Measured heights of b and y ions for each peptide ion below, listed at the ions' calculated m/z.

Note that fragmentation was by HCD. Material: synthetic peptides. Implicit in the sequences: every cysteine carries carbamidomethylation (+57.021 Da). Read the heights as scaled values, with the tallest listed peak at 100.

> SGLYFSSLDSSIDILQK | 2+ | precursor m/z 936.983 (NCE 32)
147.113 | 12 <y1> / 258.145 | 100 <b3> / 275.171 | 15 <y2> / 388.255 | 40 <y3> /
421.208 | 22 <b4> / 501.340 | 23 <y4> / 568.277 | 12 <b5> / 616.366 | 28 <y5> /
729.451 | 12 <y6> / 816.483 | 12 <y7> / 903.515 | 27 <y8> / 1018.542 | 41 <y9> /
1131.626 | 19 <y10> / 1218.658 | 29 <y11> / 1305.690 | 62 <y12> / 1452.758 | 32 <y13> /
1615.821 | 5 <y14>

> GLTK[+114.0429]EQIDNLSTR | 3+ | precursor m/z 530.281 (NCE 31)
171.113 | 28 <b2> / 175.119 | 10 <y1> / 238.645 | 1 <y4++> / 272.160 | 7 <b3> /
276.167 | 14 <y2> / 353.180 | 2 <y6++> / 363.199 | 94 <y3> / 386.203 | 2 <b6++> /
409.722 | 2 <y7++> / 473.751 | 1 <y8++> / 476.283 | 34 <y4> / 514.298 | 4 <b4> /
557.280 | 1 <b9++> / 590.326 | 68 <y5> / 643.341 | 6 <b5> / 659.341 | 18 <y10++> /
705.353 | 100 <y6> / 709.865 | 37 <y11++> / 771.400 | 19 <b6> / 818.437 | 26 <y7> /
884.484 | 3 <b7> / 946.495 | 16 <y8> / 999.511 | 2 <b8> / 1075.538 | 23 <y9> /
1113.553 | 2 <b9>

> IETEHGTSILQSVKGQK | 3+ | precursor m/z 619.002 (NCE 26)
147.113 | 16 <y1> / 243.134 | 44 <b2> / 332.193 | 18 <y3> / 344.182 | 6 <b3> /
387.727 | 14 <y7++> / 428.196 | 6 <b8++> / 444.269 | 20 <y8++> / 460.288 | 6 <y4> /
473.224 | 6 <b4> / 484.738 | 14 <b9++> / 541.280 | 14 <b10++> / 559.356 | 6 <y5> /
610.283 | 28 <b5> / 623.362 | 36 <y12++> / 646.388 | 48 <y6> / 667.305 | 4 <b6> /
691.891 | 52 <y13++> / 756.412 | 16 <y14++> / 762.407 | 38 <b14++> / 774.447 | 50 <y7> /
806.936 | 100 <y15++> / 854.947 | 12 <b16++> / 871.458 | 36 <y16++> / 887.531 | 20 <y8> /
968.468 | 44 <b9> / 1081.552 | 16 <b10>

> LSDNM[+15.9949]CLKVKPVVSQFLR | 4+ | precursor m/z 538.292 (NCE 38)
175.119 | 19 <y1> / 201.123 | 10 <b2> / 288.203 | 5 <y2> / 435.271 | 15 <y3> /
473.279 | 18 <y8++> / 537.327 | 8 <y9++> / 563.330 | 14 <y4> / 586.861 | 1 <y10++> /
612.339 | 2 <y15+++> / 650.362 | 85 <y5> / 650.682 | 2 <y16+++> / 650.909 | 3 <y11++> /
659.350 | 1 <b17+++> / 679.692 | 2 <y17+++> / 707.451 | 3 <y12++> / 737.259 | 4 <b6> /
749.430 | 76 <y6> / 787.466 | 6 <y13++> / 848.499 | 23 <y7> / 860.984 | 2 <y14++> /
918.005 | 1 <y15++> / 945.552 | 100 <y8> / 1073.647 | 10 <y9> / 1172.715 | 6 <y10> /
1300.810 | 2 <y11>

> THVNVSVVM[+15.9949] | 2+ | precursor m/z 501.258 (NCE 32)
166.053 | 100 <y1> / 239.114 | 19 <b2> / 265.122 | 44 <y2> / 319.666 | 2 <b6++> /
338.182 | 17 <b3> / 418.735 | 2 <b8++> / 452.225 | 15 <b4> / 551.294 | 25 <b5> /
638.326 | 20 <b6> / 737.394 | 24 <b7> / 836.462 | 9 <b8>

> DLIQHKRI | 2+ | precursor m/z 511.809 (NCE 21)
132.102 | 2 <y1> / 229.118 | 33 <b2> / 288.203 | 24 <y2> / 341.211 | 25 <y5++> /
342.202 | 23 <b3> / 397.753 | 67 <y6++> / 416.298 | 20 <y3> / 446.262 | 52 <b7++> /
454.295 | 100 <y7++> / 470.261 | 10 <b4> / 553.357 | 34 <y4> / 607.320 | 15 <b5> /
681.415 | 60 <y5> / 735.415 | 16 <b6> / 794.500 | 18 <y6>

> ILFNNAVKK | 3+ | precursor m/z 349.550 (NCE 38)
147.113 | 49 <y1> / 227.175 | 19 <b2> / 275.208 | 100 <y2> / 374.276 | 33 <y3> /
410.737 | 2 <y7++> / 445.313 | 25 <y4> / 559.356 | 19 <y5> / 673.399 | 26 <y6> /
820.468 | 9 <y7>

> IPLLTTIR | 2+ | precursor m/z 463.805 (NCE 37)
175.119 | 15 <y1> / 211.144 | 47 <b2> / 288.203 | 3 <y2> / 324.228 | 8 <b3> /
389.251 | 7 <y3> / 407.263 | 12 <y7++> / 490.298 | 42 <y4> / 603.382 | 100 <y5> /
716.466 | 68 <y6> / 813.519 | 27 <y7>

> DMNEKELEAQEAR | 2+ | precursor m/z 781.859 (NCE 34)
175.119 | 20 <y1> / 246.156 | 36 <y2> / 247.075 | 28 <b2> / 361.118 | 19 <b3> /
375.199 | 8 <y3> / 490.160 | 11 <b4> / 503.257 | 13 <y4> / 537.283 | 15 <y9++> /
574.294 | 46 <y5> / 601.804 | 5 <y10++> / 658.826 | 6 <y11++> / 703.337 | 44 <y6> /
724.346 | 5 <y12++> / 747.298 | 11 <b6> / 816.421 | 80 <y7> / 860.382 | 2 <b7> /
945.464 | 100 <y8> / 989.424 | 1 <b8> / 1073.559 | 52 <y9> / 1202.601 | 21 <y10> /
1316.644 | 12 <y11>

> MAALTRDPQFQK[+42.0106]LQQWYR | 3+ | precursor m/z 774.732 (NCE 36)
175.119 | 60 <y1> / 203.085 | 54 <b2> / 274.122 | 50 <b3> / 338.182 | 29 <y2> /
524.262 | 34 <y3> / 652.320 | 38 <y4> / 759.382 | 34 <b7> / 780.379 | 80 <y5> /
893.463 | 75 <y6> / 968.495 | 43 <y14++> / 984.493 | 36 <b9> / 1025.037 | 39 <y15++> /
1060.555 | 100 <y16++> / 1063.568 | 67 <y7> / 1096.074 | 52 <y17++> / 1191.627 | 36 <y8> /
1259.620 | 35 <b11> / 1563.807 | 11 <y11>

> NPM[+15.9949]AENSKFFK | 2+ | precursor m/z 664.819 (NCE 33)
147.113 | 36 <y1> / 212.103 | 11 <b2> / 294.181 | 26 <y2> / 359.138 | 9 <b3> /
430.175 | 5 <b4> / 441.250 | 17 <y3> / 485.753 | 2 <y8++> / 559.271 | 16 <y9++> /
569.345 | 4 <y4> / 607.797 | 100 <y10++> / 770.420 | 14 <y6> / 888.388 | 2 <b8> /
899.462 | 19 <y7> / 970.499 | 39 <y8> / 1035.456 | 4 <b9> / 1117.535 | 11 <y9> /
1182.525 | 4 <b10>

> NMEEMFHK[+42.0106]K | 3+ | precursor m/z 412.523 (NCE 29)
147.113 | 23 <y1> / 227.642 | 16 <y3++> / 246.091 | 3 <b2> / 301.176 | 24 <y4++> /
317.218 | 95 <y2> / 366.697 | 36 <y5++> / 431.218 | 42 <y6++> / 454.277 | 100 <y3> /
495.739 | 44 <y7++> / 561.260 | 5 <y8++> / 601.346 | 78 <y4> / 732.386 | 47 <y5> /
861.429 | 18 <y6> / 990.471 | 5 <y7>